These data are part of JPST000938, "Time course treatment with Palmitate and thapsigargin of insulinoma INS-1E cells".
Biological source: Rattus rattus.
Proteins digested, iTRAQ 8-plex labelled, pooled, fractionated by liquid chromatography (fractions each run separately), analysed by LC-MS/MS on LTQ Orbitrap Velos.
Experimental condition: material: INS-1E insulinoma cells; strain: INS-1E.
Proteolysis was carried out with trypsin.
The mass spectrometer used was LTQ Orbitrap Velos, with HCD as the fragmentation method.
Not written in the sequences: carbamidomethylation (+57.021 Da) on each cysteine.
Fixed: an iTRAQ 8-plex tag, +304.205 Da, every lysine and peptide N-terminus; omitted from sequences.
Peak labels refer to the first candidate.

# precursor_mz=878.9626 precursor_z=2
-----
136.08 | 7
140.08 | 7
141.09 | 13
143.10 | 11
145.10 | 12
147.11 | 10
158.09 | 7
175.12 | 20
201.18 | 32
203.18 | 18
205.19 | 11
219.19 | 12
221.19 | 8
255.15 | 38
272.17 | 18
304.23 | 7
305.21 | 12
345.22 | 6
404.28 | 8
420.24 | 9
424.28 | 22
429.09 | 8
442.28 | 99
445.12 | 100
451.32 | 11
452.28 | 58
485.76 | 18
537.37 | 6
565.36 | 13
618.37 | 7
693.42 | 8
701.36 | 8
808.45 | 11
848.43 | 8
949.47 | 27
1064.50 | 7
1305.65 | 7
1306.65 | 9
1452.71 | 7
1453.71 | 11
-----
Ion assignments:
| m/z | ion |
|---|---|
| 175.12 | y1 +R |
| 272.17 | y2 +P |
| 442.28 | y4 +GL |
| 701.36 | y7 +GSD |
| 848.43 | y8 +F |
| 949.47 | y9 +T |
| 1064.50 | y10 +D |
| 1305.65 | y12 +LQ |
| 452.28 | b1 +F |
| 565.36 | b2 +L |
| 693.42 | b3 +Q |
| 808.45 | b4 +D |
| 158.09 | y1-NH3 |
| 255.15 | y2-NH3 |
| 424.28 | a1 |
| 537.37 | a2 |
| 305.21 | intact tag |
| 1306.65 | y12 isotope |
Proposed peptides:
#1 FLQDTFGSDGLPR (confidence 99%)
Formula: C72[13C]7H121N20[15N]O24
Theoretical neutral mass: 1755.9099 Da
Precursor mass error: +0.5 ppm
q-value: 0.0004
Protein match: Alpha-mannosidase (Man2b1, F7FG85)
Neutral mass: 1755.911 Da
Order not shown by the fragments: G7-D9, G10-L11